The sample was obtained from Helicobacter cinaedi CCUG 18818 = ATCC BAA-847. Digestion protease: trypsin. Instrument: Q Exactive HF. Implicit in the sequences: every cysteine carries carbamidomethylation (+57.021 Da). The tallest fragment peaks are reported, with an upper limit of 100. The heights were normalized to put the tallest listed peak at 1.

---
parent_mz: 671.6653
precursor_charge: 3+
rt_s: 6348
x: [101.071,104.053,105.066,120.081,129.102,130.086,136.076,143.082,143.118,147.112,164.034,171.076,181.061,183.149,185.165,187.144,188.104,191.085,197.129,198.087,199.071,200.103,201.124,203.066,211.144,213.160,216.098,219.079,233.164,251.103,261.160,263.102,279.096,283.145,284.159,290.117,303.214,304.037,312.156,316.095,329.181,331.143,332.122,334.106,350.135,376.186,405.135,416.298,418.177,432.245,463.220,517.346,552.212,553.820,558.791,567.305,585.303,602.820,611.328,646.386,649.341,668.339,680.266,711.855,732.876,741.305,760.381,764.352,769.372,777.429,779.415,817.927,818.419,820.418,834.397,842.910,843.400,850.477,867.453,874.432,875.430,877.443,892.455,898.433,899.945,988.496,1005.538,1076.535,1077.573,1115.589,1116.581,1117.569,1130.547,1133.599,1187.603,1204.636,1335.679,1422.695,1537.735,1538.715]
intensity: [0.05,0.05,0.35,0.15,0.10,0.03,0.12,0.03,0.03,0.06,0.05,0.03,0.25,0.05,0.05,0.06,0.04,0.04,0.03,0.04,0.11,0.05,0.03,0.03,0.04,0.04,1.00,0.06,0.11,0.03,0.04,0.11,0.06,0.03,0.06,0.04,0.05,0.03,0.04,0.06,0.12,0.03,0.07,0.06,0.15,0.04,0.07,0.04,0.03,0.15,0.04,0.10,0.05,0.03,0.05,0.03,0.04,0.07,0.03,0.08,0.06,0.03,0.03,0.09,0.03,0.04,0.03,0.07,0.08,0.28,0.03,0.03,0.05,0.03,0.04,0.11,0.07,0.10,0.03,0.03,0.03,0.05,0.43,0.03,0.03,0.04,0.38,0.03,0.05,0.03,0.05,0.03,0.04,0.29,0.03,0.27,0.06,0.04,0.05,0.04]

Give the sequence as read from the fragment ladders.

The neutral mass is 2011.974 Da for the 3+ precursor at m/z 671.6653.

In the y series, reading runs from the C-terminus and begins at water plus a proton (19.018):
y1 147.112: +128.094 = K
y2 303.214: +156.102 = R
y3 416.298: +113.084 = L/I
y4 517.346: +101.048 = T
y5 646.386: +129.040 = E
y6 777.429: +131.043 = M
y7 892.455: +115.026 = D
y8 1005.538: +113.083 = L/I
y9 1133.599: +128.061 = Q
y10 1204.636: +71.037 = A
y11 1335.679: +131.043 = M
y12 1422.695: +87.016 = S
y13 1537.735: +115.040 = D
From the last y ion to the intact peptide (MH+): 475.25 = a stretch that the mass alone does not identify

For the b series, read from the N-terminus and start from a proton (1.007):
b2 216.098: +215.091 = a gap that fits N + T, or Q + S (order open)
b3 329.181: +113.083 = L/I

The complement of y 1537.735 lies 147.07 from b 329.181: F

So far the sequence reads <gap 215.091>LFDSMAQLDMETLRK, with masses in place of the unread parts. L stands for leucine or isoleucine, which have the same mass.

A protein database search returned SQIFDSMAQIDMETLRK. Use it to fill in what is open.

SQ weighs 215.091, for the gap of 215.091.
Peptide mass: 2011.971 Da (calculated).

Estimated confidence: 0.99
Fragment ions: Q immonium (101.071); M immonium (104.053); F immonium (120.081); y1-H2O (129.102); y1-NH3 (130.086); y1 (147.112); a2 (188.104); internal-SM-CO (191.085); b2-H2O (198.087); b2-NH3 (199.071); internal-AQ (200.103); internal-DS (203.066); b2 (216.098); internal-SM (219.079); internal-IF-CO (233.164); internal-IF (261.160); internal-FD (263.102); internal-SMA (290.117); y2 (303.214); b3-NH3 (312.156); internal-DSM-H2O (316.095); b3 (329.181); internal-MAQ (331.143); internal-FDS-H2O (332.122); internal-DSM (334.106); internal-FDS (350.135); internal-IFD (376.186); y3 (416.298); internal-SMAQ (418.177); internal-IFDS (463.220); y4 (517.346); y9-NH3++ (558.791); y9++ (567.305); y10++ (602.820); y5 (646.386); y11++ (668.339); y12++ (711.855); y13++ (769.372); y6 (777.429); y14-NH3++ (834.397); y14++ (842.910); y7-NH3 (875.430); y7 (892.455); y8 (1005.538); y9-H2O (1115.589); y9-NH3 (1116.581); y9 (1133.599); y10-NH3 (1187.603); y10 (1204.636); y11 (1335.679); y12 (1422.695); y13 (1537.735)